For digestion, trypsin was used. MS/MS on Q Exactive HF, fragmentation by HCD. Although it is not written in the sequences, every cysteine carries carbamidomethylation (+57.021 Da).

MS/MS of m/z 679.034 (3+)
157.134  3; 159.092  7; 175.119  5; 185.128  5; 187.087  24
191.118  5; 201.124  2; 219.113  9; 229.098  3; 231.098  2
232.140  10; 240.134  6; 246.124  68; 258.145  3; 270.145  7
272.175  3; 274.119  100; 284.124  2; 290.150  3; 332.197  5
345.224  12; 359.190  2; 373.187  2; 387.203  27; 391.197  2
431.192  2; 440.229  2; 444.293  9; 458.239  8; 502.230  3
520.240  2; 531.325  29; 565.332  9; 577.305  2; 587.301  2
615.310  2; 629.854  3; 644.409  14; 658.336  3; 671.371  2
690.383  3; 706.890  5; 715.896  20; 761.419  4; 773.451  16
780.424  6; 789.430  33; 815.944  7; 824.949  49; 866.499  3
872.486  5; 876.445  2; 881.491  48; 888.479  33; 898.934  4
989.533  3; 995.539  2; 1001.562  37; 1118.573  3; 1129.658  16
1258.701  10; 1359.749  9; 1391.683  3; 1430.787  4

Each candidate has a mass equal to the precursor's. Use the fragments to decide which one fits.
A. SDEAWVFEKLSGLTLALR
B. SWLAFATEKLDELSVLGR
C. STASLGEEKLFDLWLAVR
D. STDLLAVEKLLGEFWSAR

B. Matched fragment ions of the b and y series: 1 for A, 23 for B, 5 for C and 2 for D.

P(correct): 99%
Labelled peaks:
175.119,y1
232.140,y2
345.224,y3
444.293,y4
531.325,y5
644.409,y6
773.451,y7
888.479,y8
1001.562,y9
1129.658,y10
565.332,y10²⁺
1258.701,y11
629.854,y11²⁺
1359.749,y12
1430.787,y13
715.896,y13²⁺
789.430,y14²⁺
824.949,y15²⁺
881.491,y16²⁺
274.119,b2
387.203,b3
458.239,b4
1391.683,b12
671.371,y12-H2O²⁺
706.890,y13-H2O²⁺
780.424,y14-H2O²⁺
815.944,y15-H2O²⁺
872.486,y16-H2O²⁺
440.229,b4-H2O
587.301,b5-H2O
658.336,b6-H2O
246.124,a2
157.134,internal-LA-CO
185.128,internal-LA
191.118,internal-AF-CO
201.124,internal-LS
219.113,internal-AF
231.098,internal-TE
240.134,internal-EK-H2O
258.145,internal-EK
290.150,internal-AFA
332.197,internal-LAF
359.190,internal-TEK
391.197,internal-AFAT
159.092,imm W